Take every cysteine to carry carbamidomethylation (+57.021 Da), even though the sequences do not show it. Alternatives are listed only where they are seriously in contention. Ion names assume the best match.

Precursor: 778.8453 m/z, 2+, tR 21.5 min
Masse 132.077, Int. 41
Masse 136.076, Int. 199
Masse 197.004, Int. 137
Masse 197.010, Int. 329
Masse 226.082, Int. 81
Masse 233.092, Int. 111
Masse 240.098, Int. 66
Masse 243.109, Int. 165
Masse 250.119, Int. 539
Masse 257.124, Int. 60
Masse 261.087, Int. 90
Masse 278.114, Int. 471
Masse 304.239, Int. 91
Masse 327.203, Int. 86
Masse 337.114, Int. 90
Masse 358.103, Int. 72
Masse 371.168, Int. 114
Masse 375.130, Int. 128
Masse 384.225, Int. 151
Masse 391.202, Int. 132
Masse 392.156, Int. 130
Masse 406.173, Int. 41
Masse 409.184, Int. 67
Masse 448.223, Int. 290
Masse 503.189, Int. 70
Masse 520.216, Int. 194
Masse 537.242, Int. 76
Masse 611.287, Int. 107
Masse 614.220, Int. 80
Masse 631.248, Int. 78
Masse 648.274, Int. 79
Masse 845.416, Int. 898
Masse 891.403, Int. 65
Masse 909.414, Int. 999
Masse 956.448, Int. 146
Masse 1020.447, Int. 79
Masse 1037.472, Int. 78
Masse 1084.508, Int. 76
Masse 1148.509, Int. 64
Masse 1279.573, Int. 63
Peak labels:
136.08  immonium Y
243.11  internal-NQ
250.12  a(2)
257.12  internal-QQ
261.09  b(2)-NH3
278.11  b(2)
327.20  y(3)-CH4SO
371.17  internal-NQQ
375.13  b(3)-NH3
384.23  y(4)-CH4SO
391.20  y(3)
392.16  b(3)
406.17  internal-YNQ
448.22  y(4)
503.19  b(4)-NH3
520.22  b(4)
611.29  y(5)
631.25  b(5)-NH3
648.27  b(5)
845.42  y(8)-CH4SO
891.40  y(8)-H2O
909.41  y(8)
1020.45  y(9)-NH3
1037.47  y(9)
1148.51  y(10)-NH3
1279.57  y(11)
Likeliest peptide: NYNQQPSNYGPM(+15.99)K
Match confidence: 99%
Alternatives: none in contention
Modified residues: oxidation on M12; Chemical formula: C66H97N19O23S; Monoisotopic mass: 1555.6725 Da; Mass error: +2.3 ppm; Explained intensity: 79%; Taxon: Homo sapiens; Observed mass: 1555.676 Da; Order not shown by the fragments: N1-Y2, P6-N8, P11-K13

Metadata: The material is from Homo sapiens. The sample: strain: HEK293; material: cells; fraction: 09. The peptide ions were fragmented by HCD.